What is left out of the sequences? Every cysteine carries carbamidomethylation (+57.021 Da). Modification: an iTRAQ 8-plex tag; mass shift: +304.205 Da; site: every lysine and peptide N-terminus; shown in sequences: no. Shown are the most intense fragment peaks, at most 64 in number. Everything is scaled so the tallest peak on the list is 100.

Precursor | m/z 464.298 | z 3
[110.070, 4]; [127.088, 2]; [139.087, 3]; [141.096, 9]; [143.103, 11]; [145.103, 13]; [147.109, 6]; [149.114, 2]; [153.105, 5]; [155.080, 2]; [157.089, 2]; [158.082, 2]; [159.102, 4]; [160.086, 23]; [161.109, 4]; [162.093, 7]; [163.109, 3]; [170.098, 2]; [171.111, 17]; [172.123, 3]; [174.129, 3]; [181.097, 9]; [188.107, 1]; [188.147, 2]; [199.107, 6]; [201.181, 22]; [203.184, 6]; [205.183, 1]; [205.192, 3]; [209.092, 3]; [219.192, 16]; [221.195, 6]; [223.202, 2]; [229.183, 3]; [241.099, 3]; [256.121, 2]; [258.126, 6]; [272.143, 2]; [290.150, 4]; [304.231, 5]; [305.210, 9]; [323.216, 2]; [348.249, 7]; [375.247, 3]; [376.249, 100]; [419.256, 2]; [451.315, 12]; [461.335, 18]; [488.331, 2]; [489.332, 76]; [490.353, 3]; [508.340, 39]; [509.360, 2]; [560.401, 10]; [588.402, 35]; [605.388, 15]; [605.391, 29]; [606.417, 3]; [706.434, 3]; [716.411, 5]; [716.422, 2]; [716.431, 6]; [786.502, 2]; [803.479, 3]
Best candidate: ALVPTPGK, 0.99
Modifications: only the fixed ones; Elemental formula: C50[13C]14H111N15[15N]2O16; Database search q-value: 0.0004; Protein match: Nucleolin (Ncl, P09405); Protein's organism: Mus musculus; Neutral mass: 1389.872 Da
Interpreted peaks: 127.088 = internal-PG-CO, 155.080 = internal-PG, 171.111 = internal-PT-CO, 181.097 = internal-PT-H2O, 199.107 = internal-PT, 305.210 = whole tag, 348.249 = a1, 376.249 = b1, 451.315 = y1, 461.335 = a2, 489.332 = b2, 508.340 = y2, 560.401 = a3, 588.402 = b3, 605.391 = y3, 706.434 = y4, 786.502 = b5, 803.479 = y5

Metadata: Species sampled: Mus musculus. Sample conditions: material: cultured fibroblast cells; time: 24 h treatment; medium: DMEM with 10% fetal bovine serum; mixed in run: normal NIH-3T3 and Ras-transformed NIH-3T3 cells treated with vehicle (DMSO), geldanamycin, PU-H71 or pochoxime A. For digestion, trypsin was used. Acquired on TripleTOF 5600.